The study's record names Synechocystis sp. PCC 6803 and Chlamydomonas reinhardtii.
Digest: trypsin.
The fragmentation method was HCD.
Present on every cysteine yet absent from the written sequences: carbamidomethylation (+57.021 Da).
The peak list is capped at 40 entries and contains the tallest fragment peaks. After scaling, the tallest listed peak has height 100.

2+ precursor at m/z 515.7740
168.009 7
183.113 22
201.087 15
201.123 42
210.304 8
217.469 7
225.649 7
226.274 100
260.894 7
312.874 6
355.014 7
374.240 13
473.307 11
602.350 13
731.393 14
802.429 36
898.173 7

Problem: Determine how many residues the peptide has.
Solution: The peptide is 10 residues long.

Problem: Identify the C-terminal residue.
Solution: That is lysine (K).

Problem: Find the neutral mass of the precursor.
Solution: A neutral mass of 1029.533 Da follows from (m/z − 1.00728) × 2.

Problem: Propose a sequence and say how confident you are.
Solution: EVAEEVGGLK
Match confidence: 0.99

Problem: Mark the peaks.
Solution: y4 (374.240), y5 (473.307), y6 (602.350), y7 (731.393), y8 (802.429), a2 (201.123)

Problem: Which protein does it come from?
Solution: asparagine--tRNA ligase (CHLRE_03g193800v5, A0A2K3DYJ4, Chlamydomonas reinhardtii), residues 12 to 21.

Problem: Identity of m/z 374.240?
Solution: The ion at m/z 374.240 is y4, corresponding to the last 4 residues (GGLK), charge 1+.

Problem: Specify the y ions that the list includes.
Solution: y4, y5, y6, y7 and y8.